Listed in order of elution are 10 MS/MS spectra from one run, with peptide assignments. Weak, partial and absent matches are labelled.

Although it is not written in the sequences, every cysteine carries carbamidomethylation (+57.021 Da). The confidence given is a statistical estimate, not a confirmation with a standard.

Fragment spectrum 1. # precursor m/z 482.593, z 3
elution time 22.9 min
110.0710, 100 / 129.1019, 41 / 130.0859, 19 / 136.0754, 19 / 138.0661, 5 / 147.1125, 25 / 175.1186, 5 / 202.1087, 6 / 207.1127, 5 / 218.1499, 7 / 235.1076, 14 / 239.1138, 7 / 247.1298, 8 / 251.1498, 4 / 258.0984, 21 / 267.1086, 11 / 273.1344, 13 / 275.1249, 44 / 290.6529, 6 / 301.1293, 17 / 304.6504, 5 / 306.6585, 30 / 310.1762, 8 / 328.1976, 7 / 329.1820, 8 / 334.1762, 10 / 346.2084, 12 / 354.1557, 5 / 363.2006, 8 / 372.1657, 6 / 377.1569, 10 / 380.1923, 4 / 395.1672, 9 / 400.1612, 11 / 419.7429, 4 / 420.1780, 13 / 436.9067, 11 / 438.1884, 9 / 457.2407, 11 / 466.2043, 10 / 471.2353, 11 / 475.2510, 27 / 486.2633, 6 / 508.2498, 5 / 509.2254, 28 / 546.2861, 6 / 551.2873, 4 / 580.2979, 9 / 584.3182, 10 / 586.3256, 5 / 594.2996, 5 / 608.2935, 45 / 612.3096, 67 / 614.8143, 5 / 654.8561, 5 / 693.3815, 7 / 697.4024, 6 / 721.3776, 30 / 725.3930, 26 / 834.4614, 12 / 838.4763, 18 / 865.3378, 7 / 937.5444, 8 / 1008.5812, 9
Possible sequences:
- HHYAVLIHEQAK	almost certain
Formula: C66H100N20O17 | Explained intensity: 90% | Bond coverage: 11 of 11
Assigned peaks: Imm-H at 110.07, y1-18 at 129.10, y1-17 at 130.09, Imm-Y at 136.08, b2^2+ at 138.07, y1 at 147.11, int YA-28 at 207.11, y2 at 218.15, int YA at 235.11, int HE-28 at 239.11, a2 at 247.13, int IH at 251.15, int HE at 267.11, int HY-28 at 273.13, b2 at 275.12, int HY at 301.13, b5^2+ at 304.65, y5^2+ at 306.66, y3-18 at 328.20, y3-17 at 329.18, int YAV at 334.18, y3 at 346.21, y6^2+ at 363.20, int HYA at 372.17, int HEQ-18 at 377.16, int IHE at 380.19, int HEQ at 395.17, y7^2+ at 419.74, b3-18 at 420.18, y11^3+ at 436.91, b3 at 438.19, y4-18 at 457.24, int HEQA at 466.20, int HYAV at 471.24, y4 at 475.25, b8^2+ at 486.26, int IHEQ at 508.25, b4 at 509.23, a5 at 580.30, y10^2+ at 586.33, y5-18 at 594.30, b5 at 608.29, y5 at 612.31, b10^2+ at 614.81, y11^2+ at 654.86, a6 at 693.38, b6 at 721.38, y6 at 725.39, b7 at 834.46, y7 at 838.48, y8 at 937.54, y9 at 1008.58

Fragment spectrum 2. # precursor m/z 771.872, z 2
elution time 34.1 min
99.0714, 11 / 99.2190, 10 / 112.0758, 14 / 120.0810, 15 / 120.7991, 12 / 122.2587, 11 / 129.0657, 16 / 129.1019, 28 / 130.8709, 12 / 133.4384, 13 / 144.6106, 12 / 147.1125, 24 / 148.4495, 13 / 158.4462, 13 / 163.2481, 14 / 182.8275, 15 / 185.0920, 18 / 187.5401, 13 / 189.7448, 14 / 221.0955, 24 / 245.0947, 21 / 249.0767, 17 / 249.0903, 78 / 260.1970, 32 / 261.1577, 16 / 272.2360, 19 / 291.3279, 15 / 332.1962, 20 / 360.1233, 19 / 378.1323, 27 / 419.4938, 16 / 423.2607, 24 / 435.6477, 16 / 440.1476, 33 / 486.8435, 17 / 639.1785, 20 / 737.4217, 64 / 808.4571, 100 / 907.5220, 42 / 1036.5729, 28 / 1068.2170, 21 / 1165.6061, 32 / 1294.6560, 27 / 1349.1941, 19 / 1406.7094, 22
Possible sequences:
- M(+15.99)TEEEVAGSVAYIK	almost certain
Formula: C66H107N15O25S | Explained intensity: 56% | Bond coverage: 9 of 13
Assigned peaks: int AG at 129.07, y1-18 at 129.10, y1 at 147.11, b2-64 at 185.09, a2 at 221.10, b2 at 249.09, y2 at 260.20, b3-18 at 360.12, b3 at 378.13, y3 at 423.26, y7 at 737.42, y8 at 808.46, y9 at 907.52, y10 at 1036.57, y11 at 1165.61, y12 at 1294.66

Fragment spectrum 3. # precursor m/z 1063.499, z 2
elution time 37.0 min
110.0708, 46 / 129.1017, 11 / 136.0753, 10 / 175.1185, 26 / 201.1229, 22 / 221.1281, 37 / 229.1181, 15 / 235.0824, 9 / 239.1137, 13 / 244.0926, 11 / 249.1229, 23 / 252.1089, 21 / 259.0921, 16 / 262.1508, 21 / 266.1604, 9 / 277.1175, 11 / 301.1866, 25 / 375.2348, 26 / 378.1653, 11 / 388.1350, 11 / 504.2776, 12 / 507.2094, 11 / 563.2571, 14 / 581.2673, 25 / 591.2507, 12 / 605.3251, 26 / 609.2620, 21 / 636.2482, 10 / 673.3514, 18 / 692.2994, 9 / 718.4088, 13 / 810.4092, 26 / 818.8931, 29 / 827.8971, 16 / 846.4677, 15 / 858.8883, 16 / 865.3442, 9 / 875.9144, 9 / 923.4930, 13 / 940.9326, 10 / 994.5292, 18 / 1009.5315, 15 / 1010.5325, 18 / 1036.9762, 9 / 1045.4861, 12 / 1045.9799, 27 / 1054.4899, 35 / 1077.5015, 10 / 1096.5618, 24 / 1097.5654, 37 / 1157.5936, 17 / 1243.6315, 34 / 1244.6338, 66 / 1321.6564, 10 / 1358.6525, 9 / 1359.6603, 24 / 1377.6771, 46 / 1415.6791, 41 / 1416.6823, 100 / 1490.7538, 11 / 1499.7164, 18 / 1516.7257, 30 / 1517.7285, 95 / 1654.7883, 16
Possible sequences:
- TFEEEIGYYALHKEDGPK	highly likely
Formula: C97H140N22O32 | Explained intensity: 26% | Bond coverage: 11 of 17 | Protein: 3-oxoacyl-[acyl-carrier-protein] synthase 2 (fabF, A0A2D3LI89) | Taxon: Prevotella intermedia
Assigned peaks: Imm-H at 110.07, y1-18 at 129.10, Imm-Y at 136.08, a2 at 221.13, b2 at 249.12, y3 at 301.19, b3 at 378.17, int EEE at 388.14, b4 at 507.21, b5 at 636.25, y6 at 673.35, y7 at 810.41, y8 at 923.49, y9 at 994.53, y10 at 1157.59, y12-18 at 1359.66, y12 at 1377.68, y13 at 1490.75
Probable co-eluting peptide: EVENHTGDFSYQITEISR, 2+, precursor 1063.00. Ions: y1 at 175.12, b2 at 229.12, y2 at 262.15, y3 at 375.23, y4 at 504.28, y5 at 605.33, b5 at 609.26, y6 at 718.41, y7 at 846.47, y8 at 1009.53, y9 at 1096.56, y10 at 1243.63, y11 at 1358.65, y12 at 1415.68, y13 at 1516.73

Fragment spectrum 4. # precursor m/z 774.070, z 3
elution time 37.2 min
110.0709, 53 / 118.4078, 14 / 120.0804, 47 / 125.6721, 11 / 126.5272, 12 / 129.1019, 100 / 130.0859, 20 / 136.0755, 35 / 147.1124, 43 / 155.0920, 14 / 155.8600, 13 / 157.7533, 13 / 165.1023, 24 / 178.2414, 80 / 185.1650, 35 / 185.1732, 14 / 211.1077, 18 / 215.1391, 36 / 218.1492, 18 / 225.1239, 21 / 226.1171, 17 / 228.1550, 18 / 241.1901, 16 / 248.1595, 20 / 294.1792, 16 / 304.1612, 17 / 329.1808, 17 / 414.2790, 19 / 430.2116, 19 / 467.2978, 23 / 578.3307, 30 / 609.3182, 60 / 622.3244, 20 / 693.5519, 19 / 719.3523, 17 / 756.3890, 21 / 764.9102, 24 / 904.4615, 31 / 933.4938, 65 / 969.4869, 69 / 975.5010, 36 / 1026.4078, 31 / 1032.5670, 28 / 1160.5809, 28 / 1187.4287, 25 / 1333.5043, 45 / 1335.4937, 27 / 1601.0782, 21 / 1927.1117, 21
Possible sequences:
- VMIHQPLGGVQGQASDIEIEAK	highly likely
Formula: C100H166N28O33S | Explained intensity: 35% | Bond coverage: 8 of 21 | Protein: ATP-dependent Clp protease proteolytic subunit (clpP, A0A2M8M9X5) | Taxon: Prevotella intermedia
Assigned peaks: Imm-H at 110.07, y1-18 at 129.10, y1-17 at 130.09, y1 at 147.11, y2 at 218.15, y3-18 at 329.18, b5 at 609.32, y8 at 904.46, b9 at 933.49, y9 at 975.50, b10 at 1032.57, y11 at 1160.58

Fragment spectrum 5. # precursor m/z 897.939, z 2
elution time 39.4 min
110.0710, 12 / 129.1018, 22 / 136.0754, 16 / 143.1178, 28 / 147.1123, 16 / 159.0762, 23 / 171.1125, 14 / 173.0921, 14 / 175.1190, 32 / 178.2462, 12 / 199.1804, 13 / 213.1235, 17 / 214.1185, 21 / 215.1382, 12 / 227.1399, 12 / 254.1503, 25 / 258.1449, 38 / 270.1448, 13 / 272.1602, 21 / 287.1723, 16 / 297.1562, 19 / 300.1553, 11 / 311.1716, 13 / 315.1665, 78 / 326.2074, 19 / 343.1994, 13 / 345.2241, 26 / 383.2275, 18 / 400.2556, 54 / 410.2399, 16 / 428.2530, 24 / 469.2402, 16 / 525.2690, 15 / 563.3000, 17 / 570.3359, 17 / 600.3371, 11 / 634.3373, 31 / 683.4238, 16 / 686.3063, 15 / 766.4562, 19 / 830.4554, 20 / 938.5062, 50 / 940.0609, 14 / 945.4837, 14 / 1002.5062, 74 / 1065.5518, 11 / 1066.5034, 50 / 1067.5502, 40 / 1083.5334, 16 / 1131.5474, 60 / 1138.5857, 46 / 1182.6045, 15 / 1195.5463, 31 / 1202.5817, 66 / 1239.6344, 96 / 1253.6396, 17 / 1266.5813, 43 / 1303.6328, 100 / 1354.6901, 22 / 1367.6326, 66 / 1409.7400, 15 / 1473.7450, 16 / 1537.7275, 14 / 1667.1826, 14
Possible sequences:
- TGVGITAEGDM(+15.99)IAAM(+15.99)GLR	almost certain
Formula: C73H127N21O27S2 | Explained intensity: 61% | Bond coverage: 12 of 17
Assigned peaks: b2 at 159.08, y1 at 175.12, int GVG at 214.12, int GIT-18 at 254.15, b3 at 258.14, int GIT at 272.16, a4 at 287.17, b4-18 at 297.16, b4 at 315.17, int GITA at 343.20, y3 at 345.22, a5 at 400.26, b5-18 at 410.24, b5 at 428.25, y5 at 563.30, y6-64 at 570.34, b7 at 600.34, y6 at 634.34, y7-64 at 683.42, y8-64 at 830.46, y9-64 at 945.48, y10-64 at 1002.51, y10 at 1066.50, y11-64 at 1131.55, y11 at 1195.55, y12-64 at 1202.58, y12 at 1266.58, b14 at 1303.63, y13 at 1367.63, y15-64 at 1473.75, y15 at 1537.73

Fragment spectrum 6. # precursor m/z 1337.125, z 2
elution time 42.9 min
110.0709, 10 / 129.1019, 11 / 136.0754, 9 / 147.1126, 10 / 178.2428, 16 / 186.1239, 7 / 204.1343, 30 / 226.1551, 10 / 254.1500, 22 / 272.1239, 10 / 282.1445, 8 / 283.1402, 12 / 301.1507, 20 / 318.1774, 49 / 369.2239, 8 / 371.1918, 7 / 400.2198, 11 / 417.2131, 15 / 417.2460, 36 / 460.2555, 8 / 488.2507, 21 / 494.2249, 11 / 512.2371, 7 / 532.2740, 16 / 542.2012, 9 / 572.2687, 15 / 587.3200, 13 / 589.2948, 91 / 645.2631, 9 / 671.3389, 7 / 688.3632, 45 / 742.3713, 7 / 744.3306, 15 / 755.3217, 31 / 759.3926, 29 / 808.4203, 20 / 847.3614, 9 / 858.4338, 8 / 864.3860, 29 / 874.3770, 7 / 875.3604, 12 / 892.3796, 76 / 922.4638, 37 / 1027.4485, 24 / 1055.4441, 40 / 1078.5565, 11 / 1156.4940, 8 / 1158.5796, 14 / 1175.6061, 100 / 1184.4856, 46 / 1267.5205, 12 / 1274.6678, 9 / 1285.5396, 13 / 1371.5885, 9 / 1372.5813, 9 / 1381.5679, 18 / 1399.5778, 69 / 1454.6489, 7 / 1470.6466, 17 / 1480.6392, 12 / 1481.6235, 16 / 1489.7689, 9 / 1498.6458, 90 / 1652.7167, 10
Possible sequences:
- (-17.03)-QGIETNEHYETNVPGVYAVGDVNGK	almost certain
Formula: C116H173N31O42 | Explained intensity: 88% | Bond coverage: 19 of 24
Assigned peaks: Imm-H at 110.07, y1-18 at 129.10, Imm-Y at 136.08, y1 at 147.11, y2-18 at 186.12, y2 at 204.13, a3 at 254.15, int VGD at 272.12, b3 at 282.14, y3-17 at 301.15, y3 at 318.18, int VGDV at 371.19, y4-17 at 400.22, int PGVY at 417.21, y4 at 417.25, int PGVYA at 488.25, b5-18 at 494.22, b5 at 512.24, y5 at 532.27, y6-17 at 572.27, int PGVYAV at 587.32, y6 at 589.29, y7-17 at 671.34, y7 at 688.36, y8-17 at 742.37, b7 at 755.32, a8 at 864.39, b8-18 at 874.38, b8-17 at 875.36, b8 at 892.38, y9 at 922.46, a9 at 1027.45, b9 at 1055.44, y11 at 1078.56, a10 at 1156.49, y12-17 at 1158.58, y12 at 1175.61, b10 at 1184.49, b11-18 at 1267.52, y13 at 1274.67, b11 at 1285.54, a12 at 1371.59, a12 isotope at 1372.58, b12-18 at 1381.57, b12 at 1399.58, a13 at 1470.65, b13-18 at 1480.64, b13-17 at 1481.62, y15 at 1489.77, b13 at 1498.65, b15 at 1652.72

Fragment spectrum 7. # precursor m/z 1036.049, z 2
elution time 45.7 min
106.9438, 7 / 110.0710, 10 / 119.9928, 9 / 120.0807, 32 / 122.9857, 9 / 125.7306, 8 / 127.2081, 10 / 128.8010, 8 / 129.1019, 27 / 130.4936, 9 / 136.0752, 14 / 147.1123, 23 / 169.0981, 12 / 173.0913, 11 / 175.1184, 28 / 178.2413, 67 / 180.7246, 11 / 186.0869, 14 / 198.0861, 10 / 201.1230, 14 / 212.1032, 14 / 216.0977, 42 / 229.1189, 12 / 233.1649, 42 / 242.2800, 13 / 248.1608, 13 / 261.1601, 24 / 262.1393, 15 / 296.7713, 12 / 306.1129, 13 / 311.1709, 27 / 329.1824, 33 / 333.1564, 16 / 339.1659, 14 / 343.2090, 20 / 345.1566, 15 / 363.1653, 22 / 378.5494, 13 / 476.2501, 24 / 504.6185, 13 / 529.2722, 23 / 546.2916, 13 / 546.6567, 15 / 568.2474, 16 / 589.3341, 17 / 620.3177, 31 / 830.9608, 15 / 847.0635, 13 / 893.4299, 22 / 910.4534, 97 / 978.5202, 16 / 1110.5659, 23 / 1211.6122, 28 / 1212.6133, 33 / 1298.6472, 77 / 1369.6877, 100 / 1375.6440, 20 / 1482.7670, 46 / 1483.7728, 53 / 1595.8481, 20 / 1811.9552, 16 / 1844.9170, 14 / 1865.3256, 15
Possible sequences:
- LFSQLIASTSIPFHGEPAR	almost certain
Formula: C95H147N25O27 | Explained intensity: 63% | Bond coverage: 11 of 18
Assigned peaks: Imm-H at 110.07, Imm-F at 120.08, int PA at 169.10, y1 at 175.12, int SQ-18 at 198.09, int SI at 201.12, int SQ at 216.10, a2 at 233.16, b2 at 261.16, int SQL-18 at 311.17, int SQL at 329.18, y3 at 343.21, int FSQ-18 at 345.16, int FSQ at 363.17, b4 at 476.25, y5 at 529.27, int PFHGE at 568.25, b5 at 589.33, y8-17 at 893.43, y8 at 910.45, y10 at 1110.57, y11 at 1211.61, y11 isotope at 1212.61, y12 at 1298.65, y13 at 1369.69, y14 at 1482.77, y14 isotope at 1483.77, y15 at 1595.85

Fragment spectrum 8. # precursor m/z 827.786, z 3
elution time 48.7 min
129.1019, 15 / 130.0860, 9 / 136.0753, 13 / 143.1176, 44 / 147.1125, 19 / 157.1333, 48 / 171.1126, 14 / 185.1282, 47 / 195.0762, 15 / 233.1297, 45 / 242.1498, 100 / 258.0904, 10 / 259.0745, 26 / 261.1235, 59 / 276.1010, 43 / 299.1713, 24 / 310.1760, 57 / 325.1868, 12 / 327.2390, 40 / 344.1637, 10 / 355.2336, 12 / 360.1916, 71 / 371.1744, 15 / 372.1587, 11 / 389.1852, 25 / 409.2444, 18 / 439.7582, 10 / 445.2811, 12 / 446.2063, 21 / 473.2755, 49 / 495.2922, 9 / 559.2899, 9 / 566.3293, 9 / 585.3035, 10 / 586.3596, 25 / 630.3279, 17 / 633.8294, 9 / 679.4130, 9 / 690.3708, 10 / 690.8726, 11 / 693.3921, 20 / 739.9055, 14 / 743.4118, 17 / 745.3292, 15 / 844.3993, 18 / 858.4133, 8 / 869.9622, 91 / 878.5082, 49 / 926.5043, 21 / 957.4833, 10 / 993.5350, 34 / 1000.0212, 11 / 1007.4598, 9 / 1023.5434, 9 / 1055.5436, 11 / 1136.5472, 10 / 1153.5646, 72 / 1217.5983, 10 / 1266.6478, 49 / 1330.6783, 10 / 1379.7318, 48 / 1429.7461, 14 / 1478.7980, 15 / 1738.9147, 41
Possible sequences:
- ALGIQM(+15.99)IPYVLICDGKGNIVYK	highly likely
Formula: C113H185N27O31S2 | Explained intensity: 85% | Bond coverage: 16 of 21
Assigned peaks: y1-18 at 129.10, y1-17 at 130.09, Imm-Y at 136.08, int LG-28 at 143.12, y1 at 147.11, a2 at 157.13, int LG at 171.11, b2 at 185.13, int PY-28 at 233.13, b3 at 242.15, int PY at 261.12, int QM(+15.99) at 276.10, int GIQ at 299.17, y2 at 310.18, a4 at 327.24, b4 at 355.23, int PYV at 360.19, int IQM(+15.99) at 389.19, y3 at 409.24, y8^2+ at 439.76, int GIQM(+15.99) at 446.21, int IPYV at 473.28, b6-64 at 566.33, int PYVLI at 586.36, b6 at 630.33, y11^2+ at 633.83, b7-64 at 679.41, y12^2+ at 690.37, y12^2+ isotope at 690.87, y6 at 693.39, y13^2+ at 739.91, b7 at 743.41, y15^2+ at 869.96, y8 at 878.51, y16^2+ at 926.50, y9 at 993.54, y17^2+ at 1000.02, y18-17^2+ at 1055.54, y10-17 at 1136.55, y10 at 1153.56, y11 at 1266.65, y12 at 1379.73, y13 at 1478.80, y15 at 1738.91

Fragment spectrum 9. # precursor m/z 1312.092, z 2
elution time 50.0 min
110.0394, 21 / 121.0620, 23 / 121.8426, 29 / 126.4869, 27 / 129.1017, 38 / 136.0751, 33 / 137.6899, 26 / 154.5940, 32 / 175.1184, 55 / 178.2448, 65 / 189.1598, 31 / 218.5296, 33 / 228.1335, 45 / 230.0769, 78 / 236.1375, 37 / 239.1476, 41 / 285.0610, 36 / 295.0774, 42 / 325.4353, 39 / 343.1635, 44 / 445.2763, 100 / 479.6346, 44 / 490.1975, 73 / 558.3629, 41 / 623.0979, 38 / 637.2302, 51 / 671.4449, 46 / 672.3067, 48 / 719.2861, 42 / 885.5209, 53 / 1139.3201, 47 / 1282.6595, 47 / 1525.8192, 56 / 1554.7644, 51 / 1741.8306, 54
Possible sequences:
- DNIMMVEGEMDEVSEQDLINALK	about even
Assigned peaks: y1-18 at 129.10, b2 at 230.08, b3 at 343.16, y4 at 445.28, y5 at 558.36, y6 at 671.44

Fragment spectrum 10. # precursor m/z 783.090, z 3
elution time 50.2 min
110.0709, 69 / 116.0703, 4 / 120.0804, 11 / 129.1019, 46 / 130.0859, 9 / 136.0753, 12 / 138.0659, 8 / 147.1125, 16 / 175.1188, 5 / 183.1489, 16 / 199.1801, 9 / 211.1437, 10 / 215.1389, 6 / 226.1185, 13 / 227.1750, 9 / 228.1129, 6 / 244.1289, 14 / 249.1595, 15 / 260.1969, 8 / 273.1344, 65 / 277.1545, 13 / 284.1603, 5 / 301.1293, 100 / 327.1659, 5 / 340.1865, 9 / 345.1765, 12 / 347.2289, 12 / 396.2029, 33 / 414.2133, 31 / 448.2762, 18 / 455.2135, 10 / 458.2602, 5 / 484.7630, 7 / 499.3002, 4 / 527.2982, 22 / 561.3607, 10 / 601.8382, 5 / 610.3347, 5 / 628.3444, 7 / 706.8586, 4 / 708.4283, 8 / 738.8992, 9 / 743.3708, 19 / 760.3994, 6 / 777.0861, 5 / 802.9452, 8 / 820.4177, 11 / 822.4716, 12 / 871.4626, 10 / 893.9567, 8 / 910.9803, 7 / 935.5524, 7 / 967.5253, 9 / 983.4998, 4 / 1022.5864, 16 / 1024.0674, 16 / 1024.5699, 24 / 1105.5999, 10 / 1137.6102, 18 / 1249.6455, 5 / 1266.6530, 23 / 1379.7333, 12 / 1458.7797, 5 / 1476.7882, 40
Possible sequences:
- HYIITDKPLEDSLNFLTSIK	almost certain
Formula: C108H171N25O33 | Explained intensity: 94% | Bond coverage: 19 of 19
Assigned peaks: Imm-H at 110.07, Imm-F at 120.08, y1-18 at 129.10, y1-17 at 130.09, Imm-Y at 136.08, y1 at 147.11, int PL-28 at 183.15, int II-28 at 199.18, int PL at 211.14, int IT at 215.14, int II at 227.18, int DK at 244.13, int YI-28 at 249.16, y2 at 260.20, a2 at 273.13, int YI at 277.15, b2 at 301.13, int TDK-18 at 327.17, int PLE at 340.19, int TDK at 345.18, y3 at 347.23, b3-18 at 396.20, b3 at 414.21, y4 at 448.28, int PLED at 455.21, int ITDK at 458.26, b8^2+ at 484.76, a4 at 499.30, b4 at 527.30, y5 at 561.36, b5-18 at 610.33, b5 at 628.34, b12^2+ at 706.86, y6 at 708.43, y13^2+ at 738.90, b6 at 743.37, parent-18^3+ at 777.09, y14^2+ at 802.95, b14^2+ at 820.42, y7 at 822.47, b7 at 871.46, b15^2+ at 893.96, y16^2+ at 910.98, y8 at 935.55, y17^2+ at 967.53, y9 at 1022.59, y18^2+ at 1024.07, y18^2+ isotope at 1024.57, y19^2+ at 1105.60, y10 at 1137.61, y11 at 1266.65, y12 at 1379.73, y13-18 at 1458.78, y13 at 1476.79

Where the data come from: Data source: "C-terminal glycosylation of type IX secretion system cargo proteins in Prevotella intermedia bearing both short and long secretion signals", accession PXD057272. Material from Prevotella intermedia ATCC 25611 = DSM 20706 was analysed. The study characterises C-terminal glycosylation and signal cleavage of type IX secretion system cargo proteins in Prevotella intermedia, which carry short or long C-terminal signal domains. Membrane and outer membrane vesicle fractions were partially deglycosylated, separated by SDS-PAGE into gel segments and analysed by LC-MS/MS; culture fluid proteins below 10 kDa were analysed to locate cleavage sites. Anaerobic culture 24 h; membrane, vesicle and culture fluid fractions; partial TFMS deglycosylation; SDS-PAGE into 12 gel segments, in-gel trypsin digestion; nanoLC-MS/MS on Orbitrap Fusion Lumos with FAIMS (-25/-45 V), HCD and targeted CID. The sample: strain: ATCC 25611; medium: brain-heart infusion and tryptic soy broth with hemin, vitamin K and cysteine; time: 24 h growth. For digestion, trypsin was used. The instrument in this experiment was Orbitrap Fusion Lumos.